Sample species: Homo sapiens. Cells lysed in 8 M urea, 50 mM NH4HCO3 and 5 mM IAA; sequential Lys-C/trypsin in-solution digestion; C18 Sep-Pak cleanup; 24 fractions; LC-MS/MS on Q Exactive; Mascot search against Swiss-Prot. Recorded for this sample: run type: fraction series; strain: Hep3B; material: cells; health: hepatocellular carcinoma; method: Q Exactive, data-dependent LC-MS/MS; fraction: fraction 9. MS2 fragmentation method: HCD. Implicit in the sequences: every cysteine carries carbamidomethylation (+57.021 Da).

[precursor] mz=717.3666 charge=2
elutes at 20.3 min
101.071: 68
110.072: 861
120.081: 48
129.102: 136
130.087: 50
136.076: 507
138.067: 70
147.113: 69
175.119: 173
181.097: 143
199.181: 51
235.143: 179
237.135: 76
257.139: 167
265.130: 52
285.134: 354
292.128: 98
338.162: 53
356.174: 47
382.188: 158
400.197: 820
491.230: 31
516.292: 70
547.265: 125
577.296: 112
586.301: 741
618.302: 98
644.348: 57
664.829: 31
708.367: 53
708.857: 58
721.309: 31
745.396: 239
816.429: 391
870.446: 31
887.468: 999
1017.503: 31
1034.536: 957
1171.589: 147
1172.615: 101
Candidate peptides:
1. YVHFAATQVQNR, probability 0.99
Modifications: none
Chemical formula: C64H96N20O18
Monoisotopic mass: 1432.7211 Da
Precursor error: -1.7 ppm
Matched intensity: 89%
From protein: E3 ubiquitin-protein ligase TRIM33 (TRIM33, Q9UPN9)
Position in protein: 336-347
Taxon: Homo sapiens
Assignments: 175.119 [y1], 516.292 [y4], 644.348 [y5], 745.396 [y6], 816.429 [y7], 887.468 [y8], 1034.536 [y9], 1171.589 [y10], 586.301 [y10++], 400.197 [b3], 547.265 [b4], 618.302 [b5], 870.446 [y8-NH3], 577.296 [y10-H2O++], 382.188 [b3-H2O], 235.143 [a2], 708.367 [precursor-H2O++], 708.857 [precursor-NH3++], 237.135 [internal VH], 257.139 [internal HF-CO], 285.134 [internal HF], 356.174 [internal HFA], 101.071 [imm Q], 110.072 [imm H], 120.081 [imm F], 136.076 [imm Y]